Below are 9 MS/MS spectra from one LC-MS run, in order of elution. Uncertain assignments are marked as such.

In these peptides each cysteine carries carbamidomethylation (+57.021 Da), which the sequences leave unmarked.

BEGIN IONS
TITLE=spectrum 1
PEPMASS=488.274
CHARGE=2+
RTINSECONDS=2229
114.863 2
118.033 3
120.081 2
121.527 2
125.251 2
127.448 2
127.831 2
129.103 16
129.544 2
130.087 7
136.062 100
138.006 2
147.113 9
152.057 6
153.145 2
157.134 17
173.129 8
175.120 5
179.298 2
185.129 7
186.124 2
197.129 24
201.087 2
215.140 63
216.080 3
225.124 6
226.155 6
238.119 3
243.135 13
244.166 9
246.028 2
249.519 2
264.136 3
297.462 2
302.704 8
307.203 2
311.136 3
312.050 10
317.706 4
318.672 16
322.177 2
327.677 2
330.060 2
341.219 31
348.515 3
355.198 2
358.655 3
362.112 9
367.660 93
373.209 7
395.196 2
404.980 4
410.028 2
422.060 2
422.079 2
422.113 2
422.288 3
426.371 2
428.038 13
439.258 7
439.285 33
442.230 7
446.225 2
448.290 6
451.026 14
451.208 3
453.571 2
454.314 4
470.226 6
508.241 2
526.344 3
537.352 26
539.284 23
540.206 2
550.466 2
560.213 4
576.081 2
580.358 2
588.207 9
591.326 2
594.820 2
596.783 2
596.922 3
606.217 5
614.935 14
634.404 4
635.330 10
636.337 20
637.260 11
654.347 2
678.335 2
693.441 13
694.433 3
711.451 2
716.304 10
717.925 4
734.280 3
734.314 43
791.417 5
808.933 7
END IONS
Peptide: AIIRT(ph)PPK
Probability correct: 99%
Molecular formula: C41H75N12O13P | Intensity explained: 23% | Order not shown by the fragments: A1-I2
Fragment matches:
129.103 y1-18
130.087 y1-17
147.113 y1
157.134 a2
185.129 b2
226.155 y2-18
244.166 y2
317.706 b6-98^2
341.219 y3
439.285 precursor-98^2
451.208 IRT(ph) internal
454.314 b4
537.352 b5-98
580.358 y5-98
634.404 b6-98
635.330 b5
678.335 y5
693.441 y6-98
791.417 y6

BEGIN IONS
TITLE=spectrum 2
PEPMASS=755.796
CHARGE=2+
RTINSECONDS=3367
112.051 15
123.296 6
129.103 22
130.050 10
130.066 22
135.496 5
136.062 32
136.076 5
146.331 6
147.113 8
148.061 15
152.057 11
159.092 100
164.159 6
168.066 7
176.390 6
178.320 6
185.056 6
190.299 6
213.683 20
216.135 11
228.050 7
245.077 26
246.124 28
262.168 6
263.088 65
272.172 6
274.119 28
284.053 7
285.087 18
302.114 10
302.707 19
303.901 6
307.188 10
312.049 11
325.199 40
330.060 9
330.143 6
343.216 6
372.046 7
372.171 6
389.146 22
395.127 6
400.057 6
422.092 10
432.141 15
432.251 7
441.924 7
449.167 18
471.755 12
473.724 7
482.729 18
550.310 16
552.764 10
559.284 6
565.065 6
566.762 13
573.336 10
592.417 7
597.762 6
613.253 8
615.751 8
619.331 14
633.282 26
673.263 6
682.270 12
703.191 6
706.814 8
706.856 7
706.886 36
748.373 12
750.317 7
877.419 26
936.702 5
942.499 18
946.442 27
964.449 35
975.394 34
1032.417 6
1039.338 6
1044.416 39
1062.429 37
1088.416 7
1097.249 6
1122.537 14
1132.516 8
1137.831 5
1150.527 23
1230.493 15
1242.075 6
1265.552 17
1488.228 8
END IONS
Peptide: APRPQS(ph)EESWDE
Probability correct: 99%
Molecular formula: C60H88N17O27P | Intensity explained: 54% | Order not shown by the fragments: A1-R3, P4-Q5, S6-E8
Fragment matches:
130.050 y1-18
148.061 y1
159.092 immonium W
245.077 y2-18
246.124 SW-28 internal
263.088 y2
274.119 SW internal
302.114 WD internal
307.188 b3-18
325.199 b3
389.146 SWD internal
449.167 y3
482.729 b9-98^2
550.310 b5
615.751 b10-18^2
619.331 b6-98
633.282 b11-98^2
673.263 b11-18^2
682.270 b11^2
706.814 precursor-98^2
748.373 b7-98
877.419 b8-98
964.449 b9-98
975.394 b8
1044.416 b9-18
1062.429 b9
1088.416 y9-98
1150.527 b10-98
1230.493 b10-18
1265.552 b11-98

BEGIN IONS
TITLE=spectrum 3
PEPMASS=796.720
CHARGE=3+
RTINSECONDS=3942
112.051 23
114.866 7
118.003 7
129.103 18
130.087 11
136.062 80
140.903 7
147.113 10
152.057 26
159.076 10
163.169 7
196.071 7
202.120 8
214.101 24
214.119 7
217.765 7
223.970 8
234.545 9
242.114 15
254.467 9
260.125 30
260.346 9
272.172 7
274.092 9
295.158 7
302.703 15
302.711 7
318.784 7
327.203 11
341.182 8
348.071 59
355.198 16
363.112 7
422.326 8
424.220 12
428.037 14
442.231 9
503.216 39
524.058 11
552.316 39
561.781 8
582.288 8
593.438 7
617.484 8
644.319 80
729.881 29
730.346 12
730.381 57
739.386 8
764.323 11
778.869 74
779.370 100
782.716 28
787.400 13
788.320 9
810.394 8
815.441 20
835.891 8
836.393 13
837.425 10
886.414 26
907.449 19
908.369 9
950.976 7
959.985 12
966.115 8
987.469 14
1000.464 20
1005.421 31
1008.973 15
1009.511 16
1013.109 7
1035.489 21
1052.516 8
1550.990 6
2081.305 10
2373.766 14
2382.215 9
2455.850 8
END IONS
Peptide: TGTLSRTNPPTQKPPS(ph)PPMSGR with an M+1 precursor
Probability correct: 75%
Close rivals: TGTLSRTN(deam)PPTQKPPS(ph)PPMSGR (confidence 15%)
Deamidation and a 13C precursor both add about 1 Da.
Fragment matches, assuming the first:
159.076 b2
242.114 b3-18
260.125 b3
355.198 b4-18
424.220 PPTQ internal
442.231 b5-18
503.216 y9^2
552.316 PPTQK internal
644.319 y6
729.881 y14-98^2
730.346 y13^2
730.381 y14-98^2+i
778.869 y14^2
779.370 y14^2+i
810.394 y8-98
835.891 y15^2
836.393 y15^2+i
837.425 y16-98^2
886.414 y16^2
907.449 y9-98
908.369 y8
1005.421 y9

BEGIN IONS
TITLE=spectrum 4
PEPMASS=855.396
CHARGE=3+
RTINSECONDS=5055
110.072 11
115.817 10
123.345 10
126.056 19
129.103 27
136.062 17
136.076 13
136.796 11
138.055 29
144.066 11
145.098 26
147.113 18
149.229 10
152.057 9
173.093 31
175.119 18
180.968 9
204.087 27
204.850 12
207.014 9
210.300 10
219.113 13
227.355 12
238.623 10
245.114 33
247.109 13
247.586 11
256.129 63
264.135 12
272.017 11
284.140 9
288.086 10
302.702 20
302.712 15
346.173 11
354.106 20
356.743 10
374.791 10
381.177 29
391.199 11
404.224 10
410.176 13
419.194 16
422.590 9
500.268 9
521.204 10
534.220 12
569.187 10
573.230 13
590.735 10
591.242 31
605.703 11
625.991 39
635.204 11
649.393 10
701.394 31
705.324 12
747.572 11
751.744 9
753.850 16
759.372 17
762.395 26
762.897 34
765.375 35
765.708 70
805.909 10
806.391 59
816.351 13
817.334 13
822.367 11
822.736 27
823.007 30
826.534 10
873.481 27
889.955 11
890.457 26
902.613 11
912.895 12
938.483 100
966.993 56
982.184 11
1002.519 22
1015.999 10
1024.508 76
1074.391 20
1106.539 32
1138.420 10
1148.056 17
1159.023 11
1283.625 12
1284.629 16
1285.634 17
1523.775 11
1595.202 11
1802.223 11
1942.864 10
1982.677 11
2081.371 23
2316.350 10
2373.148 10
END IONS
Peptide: TAT(ph)YN(deam)GPPASPSLSHEATPLSQTR
Probability correct: 90%
Molecular formula: C106H167N30O42P | Intensity explained: 36% | Order not shown by the fragments: T1-A2, P8-A9, P11-H15, A17-T18, P19-S21, Q22-T23
Fragment matches:
110.072 immonium H
136.076 immonium Y
145.098 a2
173.093 b2
175.119 y1
256.129 b3-98
354.106 b3
404.224 y3
419.194 b4-98
534.220 b5-98
591.242 b6-98
701.394 y6
762.395 y14^2
762.897 y14^2+i
805.909 y15^2
822.736 precursor-98^3
873.481 y8
889.955 y17^2
938.483 y18^2
966.993 y19^2
1002.519 y9
1015.999 y20-17^2
1024.508 y20^2
1523.775 y14

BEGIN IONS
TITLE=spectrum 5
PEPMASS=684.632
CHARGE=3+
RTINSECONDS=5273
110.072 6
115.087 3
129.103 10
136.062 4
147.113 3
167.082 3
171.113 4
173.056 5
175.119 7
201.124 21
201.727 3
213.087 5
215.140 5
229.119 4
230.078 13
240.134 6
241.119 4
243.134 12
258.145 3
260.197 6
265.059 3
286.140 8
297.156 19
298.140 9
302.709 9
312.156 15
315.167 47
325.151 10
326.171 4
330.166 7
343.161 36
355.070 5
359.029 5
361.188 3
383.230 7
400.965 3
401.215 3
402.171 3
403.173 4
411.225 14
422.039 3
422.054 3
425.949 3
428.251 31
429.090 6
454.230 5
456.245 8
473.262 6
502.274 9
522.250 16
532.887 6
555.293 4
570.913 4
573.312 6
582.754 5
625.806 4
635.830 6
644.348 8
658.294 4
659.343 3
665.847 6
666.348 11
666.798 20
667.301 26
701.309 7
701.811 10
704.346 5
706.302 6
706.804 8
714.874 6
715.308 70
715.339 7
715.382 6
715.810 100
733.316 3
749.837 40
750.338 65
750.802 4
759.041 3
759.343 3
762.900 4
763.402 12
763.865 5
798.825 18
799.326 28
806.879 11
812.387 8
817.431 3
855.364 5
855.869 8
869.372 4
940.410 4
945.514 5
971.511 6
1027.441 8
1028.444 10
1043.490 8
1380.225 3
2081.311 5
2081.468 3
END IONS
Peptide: GN(deam)GLIPS(ph)PAHSAHCSFYR
Probability correct: 85%
Molecular formula: C86H127N26O29PS | Intensity explained: 41% | Order not shown by the fragments: G1-N2, P6-S7, P8-A9, H13-Y17
Fragment matches:
110.072 immonium H
173.056 b2
175.119 y1
230.078 b3
286.140 N(deam)GL internal
315.167 a4
325.151 b4-18
343.161 b4
428.251 a5
456.245 b5
582.754 y9^2
666.798 y11^2
667.301 y11^2+i
701.309 y12-98^2
701.811 y12-98^2+i
749.837 y13-98^2
750.338 y13-98^2+i
798.825 y13^2
799.326 y13^2+i
855.364 y14^2
855.869 y14^2+i
869.372 y6
940.410 y7
1027.441 y8
1028.444 y8+i

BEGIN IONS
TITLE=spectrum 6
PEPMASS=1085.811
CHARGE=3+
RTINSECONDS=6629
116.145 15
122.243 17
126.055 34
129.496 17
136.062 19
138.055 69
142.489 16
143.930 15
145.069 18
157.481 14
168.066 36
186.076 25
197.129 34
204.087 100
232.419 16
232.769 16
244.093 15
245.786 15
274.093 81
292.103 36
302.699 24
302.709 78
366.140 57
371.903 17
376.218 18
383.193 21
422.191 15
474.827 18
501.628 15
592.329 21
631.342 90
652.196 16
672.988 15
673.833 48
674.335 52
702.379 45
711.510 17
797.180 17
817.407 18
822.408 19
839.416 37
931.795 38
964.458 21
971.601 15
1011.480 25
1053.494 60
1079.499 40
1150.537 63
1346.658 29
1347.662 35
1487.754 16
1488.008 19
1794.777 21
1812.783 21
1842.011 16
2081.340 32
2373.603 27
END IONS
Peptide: IPPDSVETPTDSETDGST(ph)PVADFDAPGTTQK
Probability correct: 25%
Close rivals: IPPDSVETPTDS(ph)ETDGSTPVADFDAPGTTQK (confidence 20%); IPPDSVETPTDSETDGS(ph)TPVADFDAPGTTQK (confidence 15%); IPPDSVETPTDSET(ph)DGSTPVADFDAPGTTQK (confidence 10%)
These differ only in where the modification sits.
Fragment matches, assuming the first:
376.218 y3
383.193 PVAD internal
631.342 y6
673.833 y13^2
674.335 y13^2+i
702.379 y7
817.407 y8
839.416 b8
1079.499 y10
1150.537 y11
1346.658 y13
1347.662 y13+i

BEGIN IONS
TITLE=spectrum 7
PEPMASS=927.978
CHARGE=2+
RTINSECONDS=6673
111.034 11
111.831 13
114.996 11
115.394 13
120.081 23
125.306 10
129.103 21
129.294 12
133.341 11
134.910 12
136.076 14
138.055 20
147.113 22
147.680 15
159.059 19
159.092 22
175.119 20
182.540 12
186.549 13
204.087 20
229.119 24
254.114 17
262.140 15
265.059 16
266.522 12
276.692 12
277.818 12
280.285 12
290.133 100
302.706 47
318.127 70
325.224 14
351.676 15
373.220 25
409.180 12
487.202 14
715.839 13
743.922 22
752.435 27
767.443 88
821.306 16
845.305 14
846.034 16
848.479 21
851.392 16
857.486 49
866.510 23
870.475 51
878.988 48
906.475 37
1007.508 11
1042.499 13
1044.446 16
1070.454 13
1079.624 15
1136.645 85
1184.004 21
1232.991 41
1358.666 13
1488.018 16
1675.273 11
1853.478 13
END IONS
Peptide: S(ph)PSPLRGNVVPSPLPTR with an M+1 precursor
Probability correct: 80%
Close rivals: SPS(ph)PLRGNVVPSPLPTR with an M+1 precursor (confidence 5%)
These differ only in where the modification sits.
Fragment matches, assuming the first:
175.119 y1
254.114 b3-98
265.059 b2
373.220 y3
767.443 y7
866.510 y8
1079.624 y10
1136.645 y11

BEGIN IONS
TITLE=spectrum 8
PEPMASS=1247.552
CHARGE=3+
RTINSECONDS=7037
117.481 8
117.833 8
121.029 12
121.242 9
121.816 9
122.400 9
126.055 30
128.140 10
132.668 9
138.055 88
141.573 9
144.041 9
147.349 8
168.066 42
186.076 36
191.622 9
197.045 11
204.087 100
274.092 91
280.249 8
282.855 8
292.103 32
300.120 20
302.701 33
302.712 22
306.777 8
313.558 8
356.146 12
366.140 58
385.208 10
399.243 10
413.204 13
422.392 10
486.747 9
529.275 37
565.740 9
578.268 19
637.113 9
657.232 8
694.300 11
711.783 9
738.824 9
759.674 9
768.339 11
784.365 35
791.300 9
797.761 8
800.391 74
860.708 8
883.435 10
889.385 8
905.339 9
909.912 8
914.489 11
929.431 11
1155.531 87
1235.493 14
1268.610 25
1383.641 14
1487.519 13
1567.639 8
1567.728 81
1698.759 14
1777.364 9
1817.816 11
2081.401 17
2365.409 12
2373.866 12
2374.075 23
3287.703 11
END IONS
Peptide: ESQPS(ph)PPAQEAGYSTLAQSYPSDLPEEPSSPQER with an M+1 precursor
Probability correct: 40%
Close rivals: ES(ph)QPSPPAQEAGYSTLAQSYPSDLPEEPSSPQER with an M+1 precursor (confidence 10%); ESQPSPPAQEAGY(ph)STLAQSYPSDLPEEPSSPQER with an M+1 precursor (confidence 5%)
These differ only in where the modification sits.
Fragment matches, assuming the first:
300.120 PSD internal
356.146 PEE internal
413.204 PSDL internal
529.275 y4
578.268 y10^2
784.365 y14^2
800.391 y7
929.431 y8
1155.531 y10
1268.610 y11
1383.641 y12
1567.728 y14
1817.816 y16
2374.075 b23-98

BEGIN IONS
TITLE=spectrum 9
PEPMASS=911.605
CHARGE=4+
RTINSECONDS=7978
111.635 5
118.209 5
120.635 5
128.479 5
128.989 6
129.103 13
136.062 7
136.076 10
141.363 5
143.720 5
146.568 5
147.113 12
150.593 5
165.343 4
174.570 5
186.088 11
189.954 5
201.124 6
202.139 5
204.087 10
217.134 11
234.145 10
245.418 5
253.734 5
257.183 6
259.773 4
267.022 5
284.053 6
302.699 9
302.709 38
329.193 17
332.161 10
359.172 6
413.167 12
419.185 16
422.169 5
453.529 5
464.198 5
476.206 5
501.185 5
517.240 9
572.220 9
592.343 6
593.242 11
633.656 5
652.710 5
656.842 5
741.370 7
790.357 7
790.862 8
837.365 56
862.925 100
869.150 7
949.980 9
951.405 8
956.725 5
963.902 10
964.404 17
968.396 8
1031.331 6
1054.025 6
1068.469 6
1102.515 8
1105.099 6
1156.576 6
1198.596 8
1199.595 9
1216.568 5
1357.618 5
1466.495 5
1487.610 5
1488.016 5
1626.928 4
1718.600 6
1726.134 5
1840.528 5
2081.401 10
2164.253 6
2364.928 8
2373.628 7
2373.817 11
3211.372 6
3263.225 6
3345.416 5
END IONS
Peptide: GQPYAT(ph)EWSDDESGNPFGGSETN(deam)GGANPFEDDSK
Probability correct: 85%
Molecular formula: C150H208N39O66P | Intensity explained: 27% | Order not shown by the fragments: G1-Q2, P3-A5, T6-N15, P16-A26, P28-F29
Fragment matches:
129.103 y1-18
136.076 immonium Y
147.113 y1
186.088 b2
234.145 y2
332.161 PYA internal
359.172 NPF internal
419.185 y7^2
464.198 y4
476.206 y8^2
517.240 b5
593.242 y5
837.365 y7
951.405 y8
963.902 y19^2
964.404 y19^2+i

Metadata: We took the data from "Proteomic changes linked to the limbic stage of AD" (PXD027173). Biological source: Homo sapiens. Conditions of this sample: material: brain tissue, hippocampal formation; clinical group: Alzheimer's disease (Braak stage III-IV); extract: Fe(III)-IMAC phosphopeptide enrichment. Protein cleavage by trypsin. How were the spectra acquired? On Q Exactive HF, using HCD.